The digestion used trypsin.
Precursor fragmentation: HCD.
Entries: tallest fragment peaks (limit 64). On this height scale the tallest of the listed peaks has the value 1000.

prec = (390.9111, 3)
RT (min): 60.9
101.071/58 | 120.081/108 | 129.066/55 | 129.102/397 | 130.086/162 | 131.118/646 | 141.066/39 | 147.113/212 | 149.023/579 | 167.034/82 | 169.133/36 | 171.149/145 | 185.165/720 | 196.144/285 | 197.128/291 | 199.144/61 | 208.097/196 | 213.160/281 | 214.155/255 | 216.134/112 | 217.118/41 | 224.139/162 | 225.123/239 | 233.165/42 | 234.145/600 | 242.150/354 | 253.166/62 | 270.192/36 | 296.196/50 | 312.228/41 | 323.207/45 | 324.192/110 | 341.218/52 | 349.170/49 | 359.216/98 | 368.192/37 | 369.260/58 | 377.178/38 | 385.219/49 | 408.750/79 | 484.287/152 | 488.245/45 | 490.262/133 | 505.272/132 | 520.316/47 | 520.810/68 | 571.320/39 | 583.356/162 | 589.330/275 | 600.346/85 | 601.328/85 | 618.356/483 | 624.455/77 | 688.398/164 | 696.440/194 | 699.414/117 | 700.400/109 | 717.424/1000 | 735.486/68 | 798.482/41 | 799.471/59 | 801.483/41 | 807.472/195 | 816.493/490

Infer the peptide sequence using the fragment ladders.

Precursor (3+) at m/z 390.9111: neutral mass 1169.711 Da.

y series read C-terminus first; origin at water plus a proton (19.018):
y1 147.113: +128.095 = K
y2 234.145: +87.032 = S
y3 349.170: +115.025 = D
y4 505.272: +156.102 = R
y5 618.356: +113.084 = L/I
y6 717.424: +99.068 = V
y7 816.493: +99.069 = V
Difference between MH+ and the last y ion: 354.23 = a stretch of undetermined residues

So far the sequence reads <354.23>VVLRDSK, with masses in place of the unread parts. I and L are not distinguished.

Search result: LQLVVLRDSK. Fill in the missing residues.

Gap 354.23 -> LQL (354.227)
The peptide's calculated mass is 1169.713 Da.

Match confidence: 99%
Peak assignments: 101.071 = immonium Q | 129.102 = y1-H2O | 130.086 = y1-NH3 | 147.113 = y1 | 171.149 = internal VV-CO | 185.165 = internal LV-CO | 199.144 = internal VV | 213.160 = internal LV | 214.155 = a2 | 216.134 = y2-H2O | 217.118 = y2-NH3 | 224.139 = b2-H2O | 225.123 = b2-NH3 | 234.145 = y2 | 242.150 = b2 | 270.192 = internal LR | 312.228 = internal LVV | 341.218 = internal QLV | 349.170 = y3 | 359.216 = y6^2+ | 369.260 = internal VLR | 385.219 = internal LRD | 408.750 = y7^2+ | 484.287 = internal VLRD | 488.245 = y4-NH3 | 505.272 = y4 | 520.316 = y9-H2O^2+ | 520.810 = y9-NH3^2+ | 600.346 = y5-H2O | 601.328 = y5-NH3 | 618.356 = y5 | 699.414 = y6-H2O | 700.400 = y6-NH3 | 717.424 = y6 | 798.482 = y7-H2O | 799.471 = y7-NH3 | 816.493 = y7